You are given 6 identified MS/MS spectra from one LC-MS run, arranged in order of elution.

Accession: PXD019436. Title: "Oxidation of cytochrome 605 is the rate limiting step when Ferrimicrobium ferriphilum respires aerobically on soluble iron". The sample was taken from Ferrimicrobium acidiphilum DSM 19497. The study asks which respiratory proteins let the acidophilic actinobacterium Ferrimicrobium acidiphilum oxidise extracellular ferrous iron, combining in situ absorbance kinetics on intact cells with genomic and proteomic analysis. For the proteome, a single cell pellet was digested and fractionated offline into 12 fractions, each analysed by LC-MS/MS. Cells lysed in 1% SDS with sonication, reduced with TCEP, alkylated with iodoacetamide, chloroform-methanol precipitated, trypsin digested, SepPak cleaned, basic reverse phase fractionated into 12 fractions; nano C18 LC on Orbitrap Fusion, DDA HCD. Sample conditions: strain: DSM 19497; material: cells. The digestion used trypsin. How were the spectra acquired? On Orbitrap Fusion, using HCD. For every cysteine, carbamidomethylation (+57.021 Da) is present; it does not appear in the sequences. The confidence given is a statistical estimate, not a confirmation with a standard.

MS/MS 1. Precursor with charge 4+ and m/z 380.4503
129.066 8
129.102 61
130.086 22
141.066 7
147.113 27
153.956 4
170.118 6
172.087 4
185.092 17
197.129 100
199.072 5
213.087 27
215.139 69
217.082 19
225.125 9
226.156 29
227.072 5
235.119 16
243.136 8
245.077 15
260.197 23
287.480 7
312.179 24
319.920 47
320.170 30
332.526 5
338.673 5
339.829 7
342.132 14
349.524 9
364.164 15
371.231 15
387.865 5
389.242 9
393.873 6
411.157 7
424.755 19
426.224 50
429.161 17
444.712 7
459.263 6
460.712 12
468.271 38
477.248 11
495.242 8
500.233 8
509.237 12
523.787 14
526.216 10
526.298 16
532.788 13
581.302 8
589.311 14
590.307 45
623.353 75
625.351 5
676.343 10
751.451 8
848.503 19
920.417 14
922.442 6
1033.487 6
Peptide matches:
1. ELPDQ(deam)SPKPHEIK (confidence 0.98)
Formula: C67H107N17O23
Precursor error: -0.3 ppm
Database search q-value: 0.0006
From protein: Quinone oxidoreductase 1 (qorA, A0A0D8FQQ3)
Marked peaks: 129.102 = y1-H2O | 130.086 = y1-NH3 | 147.113 = y1 | 185.092 = internal SP | 199.072 = internal Q(deam)S-H2O | 213.087 = internal PD | 215.139 = a2 | 217.082 = internal Q(deam)S | 225.125 = b2-H2O | 226.156 = internal PK | 235.119 = internal PH | 243.136 = b2 | 245.077 = internal DQ(deam) | 260.197 = y2 | 312.179 = y5²⁺ | 319.920 = y11⁴⁺ | 320.170 = y11⁴⁺ iso1 | 342.132 = internal PDQ(deam) | 364.164 = internal PHE | 371.231 = y3-H2O | 389.242 = y3 | 393.873 = y10³⁺ | 424.755 = y7²⁺ | 426.224 = y11³⁺ | 429.161 = internal PDQ(deam)S | 459.263 = y8-H2O²⁺ | 468.271 = y8²⁺ | 477.248 = internal PHEI | 523.787 = y9-H2O²⁺ | 526.216 = internal PDQ(deam)SP | 526.298 = y4 | 532.788 = y9²⁺ | 581.302 = y10-H2O²⁺ | 589.311 = internal PKPHE | 590.307 = y10²⁺ | 623.353 = y5 | 751.451 = y6 | 848.503 = y7

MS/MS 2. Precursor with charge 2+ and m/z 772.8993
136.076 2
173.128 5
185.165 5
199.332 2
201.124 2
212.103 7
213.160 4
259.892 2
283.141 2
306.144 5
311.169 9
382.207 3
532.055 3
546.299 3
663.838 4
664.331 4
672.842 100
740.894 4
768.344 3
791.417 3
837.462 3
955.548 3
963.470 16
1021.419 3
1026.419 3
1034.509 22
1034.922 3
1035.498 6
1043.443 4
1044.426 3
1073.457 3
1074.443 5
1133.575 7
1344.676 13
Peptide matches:
1. TVPNVAGDSLATASNK (confidence 0.90)
Formula: C64H109N19O25
Precursor error: -0.1 ppm
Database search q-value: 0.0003
From protein: non-specific serine/threonine protein kinase (pknB1, A0A0D8FTE6)
Marked peaks: 173.128 = a2 | 201.124 = b2 | 212.103 = internal PN | 311.169 = internal VPN | 382.207 = internal PNVA | 663.838 = y14-H2O²⁺ | 664.331 = y14-NH3²⁺ | 672.842 = y14²⁺ | 791.417 = y8 | 963.470 = y10 | 1034.509 = y11 | 1133.575 = y12 | 1344.676 = y14

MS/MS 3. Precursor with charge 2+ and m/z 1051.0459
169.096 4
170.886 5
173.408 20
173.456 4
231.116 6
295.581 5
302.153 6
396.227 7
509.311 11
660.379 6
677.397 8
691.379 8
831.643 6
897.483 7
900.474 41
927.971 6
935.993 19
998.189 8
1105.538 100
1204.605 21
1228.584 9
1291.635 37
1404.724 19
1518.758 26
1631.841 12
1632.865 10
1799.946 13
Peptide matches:
1. MVAPALNLSVPMWGLSGTEK (confidence 0.90)
Formula: C94H153N23O27S2
Precursor error: +1.2 ppm
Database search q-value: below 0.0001
From protein: Uncharacterized protein (FEAC_24950, A0A0D8FU75)
Marked peaks: 169.096 = internal AP | 231.116 = b2 | 302.153 = b3 | 396.227 = internal PALN | 509.311 = internal PALNL | 897.483 = b9 | 900.474 = y17²⁺ | 935.993 = y18²⁺ | 1105.538 = y10 | 1204.605 = y11 | 1291.635 = y12 | 1404.724 = y13 | 1518.758 = y14 | 1631.841 = y15 | 1799.946 = y17

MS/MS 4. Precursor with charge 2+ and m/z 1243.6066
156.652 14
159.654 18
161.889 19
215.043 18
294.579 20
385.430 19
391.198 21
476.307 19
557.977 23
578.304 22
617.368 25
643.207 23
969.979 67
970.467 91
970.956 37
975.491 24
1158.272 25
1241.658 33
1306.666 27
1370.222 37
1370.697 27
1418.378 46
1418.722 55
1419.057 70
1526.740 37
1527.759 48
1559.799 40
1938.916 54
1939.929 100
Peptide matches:
1. LVGFMPWEGYNFEDAIIISER (confidence 0.90)
Formula: C116H168N26O33S
Precursor error: -0.1 ppm
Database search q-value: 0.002
From protein: DNA-directed RNA polymerase subunit beta (rpoB, A0A0D8FWV3)
Marked peaks: 391.198 = y3 | 617.368 = y5 | 969.979 = y16²⁺ | 1306.666 = y11 | 1526.740 = y13 | 1938.916 = y16 | 1939.929 = y16 iso1

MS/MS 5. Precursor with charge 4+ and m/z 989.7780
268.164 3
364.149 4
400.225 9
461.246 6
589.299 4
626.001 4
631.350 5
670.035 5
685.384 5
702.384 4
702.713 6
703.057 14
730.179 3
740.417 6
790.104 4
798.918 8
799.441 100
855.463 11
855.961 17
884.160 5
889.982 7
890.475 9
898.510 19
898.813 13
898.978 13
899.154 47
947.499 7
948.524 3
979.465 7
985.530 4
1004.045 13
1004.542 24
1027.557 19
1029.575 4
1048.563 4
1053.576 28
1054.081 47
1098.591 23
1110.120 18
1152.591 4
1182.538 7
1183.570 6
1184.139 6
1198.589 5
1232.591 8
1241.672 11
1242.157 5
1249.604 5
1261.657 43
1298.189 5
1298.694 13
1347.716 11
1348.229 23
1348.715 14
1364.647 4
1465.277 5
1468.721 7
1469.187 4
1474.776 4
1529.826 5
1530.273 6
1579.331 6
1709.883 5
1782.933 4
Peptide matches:
1. KVEEILATFHEALDISPLVLFDNVYAEVPAGLASQR selected as M+1 (confidence 0.90)
Formula: C181H284N44O55
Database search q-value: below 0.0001
From protein: 2-oxoisovalerate dehydrogenase subunit alpha (bkdA, A0A0D8FVA3)
Marked peaks: 268.164 = internal VPA | 364.149 = internal YAE | 400.225 = y8²⁺ | 461.246 = y4 | 631.350 = y6 | 702.384 = y7 | 702.713 = b19³⁺ | 740.417 = b20³⁺ | 798.918 = b14²⁺ | 799.441 = y8 | 855.463 = b15²⁺ | 855.961 = b15²⁺ iso1 | 889.982 = b16-H2O²⁺ | 890.475 = b16-NH3²⁺ | 898.510 = y9 | 898.813 = b24³⁺ | 898.978 = b16²⁺ | 899.154 = b24³⁺ iso1 | 947.499 = b17²⁺ | 1004.045 = b18²⁺ | 1004.542 = b18²⁺ iso1 | 1027.557 = y10 | 1053.576 = b19²⁺ | 1054.081 = b19²⁺ iso1 | 1098.591 = y11 | 1110.120 = b20²⁺ | 1261.657 = y12 | 1298.189 = b23²⁺ | 1298.694 = b23²⁺ iso1 | 1347.716 = b24²⁺ | 1474.776 = y14 | 1709.883 = b15

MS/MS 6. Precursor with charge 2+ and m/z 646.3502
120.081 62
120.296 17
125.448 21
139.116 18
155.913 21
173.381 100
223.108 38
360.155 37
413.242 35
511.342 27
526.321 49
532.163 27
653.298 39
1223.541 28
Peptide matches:
1. LDLLAIPDFAFG (confidence 0.90)
Formula: C63H94N12O17
Precursor error: -0.1 ppm
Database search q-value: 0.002
From protein: Aminopeptidase (pepN, A0A0D8FXE1)
Marked peaks: 120.081 = Imm-F | 223.108 = y2 | 360.155 = internal PDF | 413.242 = internal DLLA | 526.321 = b5 | 653.298 = y6